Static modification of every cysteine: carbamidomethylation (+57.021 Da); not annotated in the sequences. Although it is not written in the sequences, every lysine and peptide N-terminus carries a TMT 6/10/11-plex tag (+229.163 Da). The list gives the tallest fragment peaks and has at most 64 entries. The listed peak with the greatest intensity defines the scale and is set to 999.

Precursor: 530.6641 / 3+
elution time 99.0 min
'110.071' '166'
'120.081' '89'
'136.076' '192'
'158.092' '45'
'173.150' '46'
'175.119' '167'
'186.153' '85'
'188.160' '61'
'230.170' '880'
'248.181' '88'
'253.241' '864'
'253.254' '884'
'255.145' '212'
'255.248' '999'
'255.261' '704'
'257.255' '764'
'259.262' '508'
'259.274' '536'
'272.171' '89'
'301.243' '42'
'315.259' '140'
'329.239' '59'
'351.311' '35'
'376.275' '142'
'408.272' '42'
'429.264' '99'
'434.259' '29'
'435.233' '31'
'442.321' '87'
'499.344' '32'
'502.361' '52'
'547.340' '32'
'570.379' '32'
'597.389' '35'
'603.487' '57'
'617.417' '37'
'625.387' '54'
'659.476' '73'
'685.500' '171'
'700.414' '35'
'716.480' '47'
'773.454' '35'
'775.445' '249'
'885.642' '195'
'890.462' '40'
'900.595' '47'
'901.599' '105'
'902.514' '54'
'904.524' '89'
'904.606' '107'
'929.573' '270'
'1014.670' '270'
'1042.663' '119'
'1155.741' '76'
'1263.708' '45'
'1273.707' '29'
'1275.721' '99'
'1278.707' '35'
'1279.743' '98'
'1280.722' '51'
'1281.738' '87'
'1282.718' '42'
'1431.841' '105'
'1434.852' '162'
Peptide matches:
- IKDGGILYPR [very likely, 90%]
Elemental formula: C68[13C]8H126N16[15N]2O18; Calculated monoisotopic mass: 1588.9707 Da; Precursor error: -0.1 ppm; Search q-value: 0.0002; Residues the ladder does not order: I1-K2
Fragment ions: 136.08 = imm(Y), 158.09 = y1-NH3, 175.12 = y1, 230.17 = cleaved tag, 255.15 = y2-NH3, 272.17 = y2, 315.26 = a1, 408.27 = b3 2+, 435.23 = y3, 775.45 = y7, 890.46 = y8, 929.57 = b5, 1014.67 = a6, 1042.66 = b6, 1155.74 = b7

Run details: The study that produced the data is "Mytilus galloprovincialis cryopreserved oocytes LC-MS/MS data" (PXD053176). In terms of species, the sample is from Mytilus galloprovincialis. Experimental condition: material: oocytes; multiplexed conditions: seawater control, DMSO 1.5 M, ethylene glycol 1.5 M, each cryoprotectant with flash freezing or monitored slow freezing; fraction: 7. Digestion protease: trypsin. Data acquired on LTQ Orbitrap Elite.